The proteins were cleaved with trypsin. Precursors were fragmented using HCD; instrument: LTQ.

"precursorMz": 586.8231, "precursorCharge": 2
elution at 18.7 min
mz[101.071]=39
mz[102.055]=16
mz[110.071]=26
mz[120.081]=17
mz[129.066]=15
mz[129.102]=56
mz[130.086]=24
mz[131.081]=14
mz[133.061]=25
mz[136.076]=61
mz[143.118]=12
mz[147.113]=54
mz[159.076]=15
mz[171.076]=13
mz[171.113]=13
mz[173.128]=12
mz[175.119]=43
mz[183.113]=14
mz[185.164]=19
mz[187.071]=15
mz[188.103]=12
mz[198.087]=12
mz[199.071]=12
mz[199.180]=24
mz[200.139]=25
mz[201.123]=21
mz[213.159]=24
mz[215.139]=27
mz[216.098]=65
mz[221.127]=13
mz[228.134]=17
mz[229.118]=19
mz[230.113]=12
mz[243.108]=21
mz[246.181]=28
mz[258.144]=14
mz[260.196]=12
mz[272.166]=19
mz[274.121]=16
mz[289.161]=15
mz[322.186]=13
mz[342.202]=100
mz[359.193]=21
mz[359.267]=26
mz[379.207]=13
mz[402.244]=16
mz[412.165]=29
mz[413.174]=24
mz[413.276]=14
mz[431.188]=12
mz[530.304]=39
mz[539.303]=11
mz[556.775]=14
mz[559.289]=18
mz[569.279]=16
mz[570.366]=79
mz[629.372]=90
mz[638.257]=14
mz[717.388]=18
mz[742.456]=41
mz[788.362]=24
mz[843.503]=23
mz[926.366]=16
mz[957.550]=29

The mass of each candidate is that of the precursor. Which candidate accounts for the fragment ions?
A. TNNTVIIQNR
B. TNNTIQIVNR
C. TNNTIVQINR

C, sequence TNNTIVQINR. Looking at matched b and y ions, we get 8 for A, 8 for B and 10 for C.

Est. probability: 0.99
Matched peaks:
ion	m/z
imm Q	101.07
y1	175.12
a2	188.10
b2-18	198.09
b2-17	199.07
b2	216.10
y2	289.16
y3	402.24
b4-18	413.17
b4	431.19
y4	530.30
y5	629.37
y6	742.46
y7	843.50
y8	957.55